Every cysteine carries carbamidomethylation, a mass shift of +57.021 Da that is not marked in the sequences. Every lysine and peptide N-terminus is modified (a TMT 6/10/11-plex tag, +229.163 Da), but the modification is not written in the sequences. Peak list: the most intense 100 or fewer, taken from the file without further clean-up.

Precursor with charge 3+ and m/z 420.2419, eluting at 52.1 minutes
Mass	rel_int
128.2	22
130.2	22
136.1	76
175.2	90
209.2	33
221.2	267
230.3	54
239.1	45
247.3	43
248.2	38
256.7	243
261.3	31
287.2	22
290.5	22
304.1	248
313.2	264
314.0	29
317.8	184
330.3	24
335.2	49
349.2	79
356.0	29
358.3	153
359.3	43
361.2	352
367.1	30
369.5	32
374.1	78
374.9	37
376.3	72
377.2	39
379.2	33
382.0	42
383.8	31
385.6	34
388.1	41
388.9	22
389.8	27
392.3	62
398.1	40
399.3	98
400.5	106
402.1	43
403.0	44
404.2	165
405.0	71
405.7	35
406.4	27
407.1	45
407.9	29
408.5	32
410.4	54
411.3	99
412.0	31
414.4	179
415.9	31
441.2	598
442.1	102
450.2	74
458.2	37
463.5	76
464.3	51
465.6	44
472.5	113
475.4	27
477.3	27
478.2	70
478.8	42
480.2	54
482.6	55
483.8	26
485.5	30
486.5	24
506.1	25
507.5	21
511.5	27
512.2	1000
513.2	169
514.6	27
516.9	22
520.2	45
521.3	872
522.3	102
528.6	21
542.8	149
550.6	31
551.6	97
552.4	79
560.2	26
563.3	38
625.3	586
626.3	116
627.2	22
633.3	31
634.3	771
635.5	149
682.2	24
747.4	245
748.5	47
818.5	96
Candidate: QYLLAHER 99%
Modifications: only the fixed ones; Elemental formula: C54[13C]4H92N15[15N]O15; Monoisotopic mass: 1257.7033 Da; Bonds covered: 7 of 7; Measured neutral mass: 1257.704 Da; Residues the ladder does not order: none
Matched peaks:
Y immonium 136.1
y1 175.2
y3²⁺ 221.2
y4²⁺ 256.7
y2 304.1
y5²⁺ 313.2
b3²⁺ 317.8
b1 358.3
b1+i 359.3
p-H2O³⁺ 414.4
y3 441.2
y3+i 442.1
y4 512.2
y4+i 513.2
b2 521.3
b2+i 522.3
b7²⁺ 542.8
y5 625.3
y5+i 626.3
b3 634.3
b3+i 635.5
b4 747.4
b4+i 748.5
b5 818.5

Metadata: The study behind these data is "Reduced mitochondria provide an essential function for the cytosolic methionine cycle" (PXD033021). The sample under study is from Paratrimastix pyriformis. Sample conditions: material: cells; tmt channels: differential centrifugation subcellular fractions (LOPIT). Digest: trypsin. Fragment spectra were generated by CID and measured on Orbitrap Fusion. Fragment masses are of low resolution, good to about 0.5 m/z.